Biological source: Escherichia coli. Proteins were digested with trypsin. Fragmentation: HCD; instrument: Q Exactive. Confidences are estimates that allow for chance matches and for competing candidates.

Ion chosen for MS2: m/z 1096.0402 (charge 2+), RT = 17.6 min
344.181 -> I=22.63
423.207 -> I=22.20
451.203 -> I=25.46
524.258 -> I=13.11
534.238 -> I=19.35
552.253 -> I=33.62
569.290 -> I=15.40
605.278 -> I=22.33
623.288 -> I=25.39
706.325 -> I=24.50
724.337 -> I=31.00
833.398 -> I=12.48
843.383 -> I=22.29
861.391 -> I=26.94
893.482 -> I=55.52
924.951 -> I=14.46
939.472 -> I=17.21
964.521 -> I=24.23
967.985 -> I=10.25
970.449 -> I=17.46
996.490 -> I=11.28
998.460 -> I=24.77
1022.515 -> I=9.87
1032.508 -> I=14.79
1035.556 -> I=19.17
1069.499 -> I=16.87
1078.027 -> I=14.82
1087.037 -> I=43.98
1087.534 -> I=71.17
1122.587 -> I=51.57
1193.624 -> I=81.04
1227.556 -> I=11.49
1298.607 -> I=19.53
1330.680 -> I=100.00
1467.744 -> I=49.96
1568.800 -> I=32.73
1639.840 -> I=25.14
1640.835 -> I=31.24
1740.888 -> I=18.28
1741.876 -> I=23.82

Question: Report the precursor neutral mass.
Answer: 2190.066 Da, calculated as (m/z − 1.00728) × 2.

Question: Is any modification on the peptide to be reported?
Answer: Modifications to report: none.

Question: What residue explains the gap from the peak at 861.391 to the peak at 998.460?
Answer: A gap of 137.069 fits histidine (H), residue mass 137.059.

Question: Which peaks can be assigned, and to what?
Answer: 344.181 (y3 +PVE), 569.290 (y5 +PQ), 893.482 (y8 +PAR), 964.521 (y9 +A), 1035.556 (y10 +A), 1122.587 (y11 +S), 1193.624 (y12 +A), 1330.680 (y13 +H), 1467.744 (y14 +H), 1568.800 (y15 +T), 1639.840 (y16 +A), 1740.888 (y17 +T), 939.472 (y18²⁺ +H), 967.985 (y19²⁺ +G), 996.490 (y20²⁺ +G), 451.203 (b6), 552.253 (b7 +T), 623.288 (b8 +A), 724.337 (b9 +T), 861.391 (b10 +H), 998.460 (b11 +H), 1069.499 (b12 +A), 1227.556 (b14 +SA), 1298.607 (b15 +A), 1022.515 (b22²⁺), 534.238 (b7-H2O), 605.278 (b8-H2O), 706.325 (b9-H2O), 843.383 (b10-H2O), 423.207 (a6), 524.258 (a7), 833.398 (a10), 1087.037 (precursor-H2O²⁺), 1087.534 (precursor-NH3²⁺), 1640.835 (y16 iso1), 1741.876 (y17 iso1)

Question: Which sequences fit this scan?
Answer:
  GAAGGHTATHHASAAPARPQPVE | 0.99

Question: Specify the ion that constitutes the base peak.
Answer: Ion: y13. m/z: 1330.680. Corresponds to the last 13 residues (HASAAPARPQPVE), charge 1+.

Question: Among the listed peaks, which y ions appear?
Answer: y3, y5, y8, y9, y10, y11, y12, y13, y14, y15, y16, y17, y18, y19 and y20.

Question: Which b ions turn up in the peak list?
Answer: b6, b7, b8, b9, b10, b11, b12, b14, b15 and b22.

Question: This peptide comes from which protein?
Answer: Ribonuclease E (rne, P21513), residues 1039 to 1061.